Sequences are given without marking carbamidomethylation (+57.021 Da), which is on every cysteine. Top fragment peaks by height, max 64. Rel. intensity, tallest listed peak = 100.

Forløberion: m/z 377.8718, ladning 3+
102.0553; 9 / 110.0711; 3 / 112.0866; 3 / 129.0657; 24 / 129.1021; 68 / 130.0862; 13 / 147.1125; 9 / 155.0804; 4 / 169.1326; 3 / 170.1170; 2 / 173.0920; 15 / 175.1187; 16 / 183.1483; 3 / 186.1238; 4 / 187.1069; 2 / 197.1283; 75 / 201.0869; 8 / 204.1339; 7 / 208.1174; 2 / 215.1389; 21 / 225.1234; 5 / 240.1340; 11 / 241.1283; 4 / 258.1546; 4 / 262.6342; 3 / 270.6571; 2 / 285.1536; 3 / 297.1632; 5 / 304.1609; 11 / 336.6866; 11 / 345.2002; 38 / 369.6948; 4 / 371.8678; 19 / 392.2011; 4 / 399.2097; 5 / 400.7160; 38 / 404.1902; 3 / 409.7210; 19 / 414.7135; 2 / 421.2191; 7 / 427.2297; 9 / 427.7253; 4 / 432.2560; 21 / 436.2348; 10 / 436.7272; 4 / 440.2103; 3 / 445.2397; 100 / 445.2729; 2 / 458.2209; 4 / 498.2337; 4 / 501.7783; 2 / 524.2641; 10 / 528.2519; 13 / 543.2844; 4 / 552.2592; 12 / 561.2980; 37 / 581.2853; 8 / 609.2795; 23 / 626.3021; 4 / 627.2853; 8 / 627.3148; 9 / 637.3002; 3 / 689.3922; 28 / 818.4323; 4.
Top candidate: EIAEKEKER
ID confidence: confident, 99%
Modifications: none; Formula: C47H82N14O18; Error: +0.4 ppm; Intensity explained: 53%; Bonds covered: 8 of 8; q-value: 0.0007; Protein match: Radixin (RDX, P35241); Position in protein: 331-339; Species: Homo sapiens
Annotation: a1 (102.06); imm R-NH3 (112.09); int. AE-CO (173.09); y1 (175.12); int. AE (201.09); y3-NH3^2 (208.12); a2 (215.14); b2-H2O (225.12); y7^3 (297.16); y2 (304.16); y5-NH3^2 (336.69); y5^2 (345.20); parent-H2O^3 (371.87); y6-H2O^2 (400.72); y6^2 (409.72); y3 (432.26); y7-H2O^2 (436.23); y7-NH3^2 (436.73); y7^2 (445.24); int. AEKE (458.22); y8^2 (501.78); y4-H2O (543.28); y4 (561.30); y5 (689.39); y6 (818.43)

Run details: Sampled organism(s): Homo sapiens. Digestion of the proteins employed trypsin. Tandem mass spectra were obtained on Q Exactive by means of HCD fragmentation.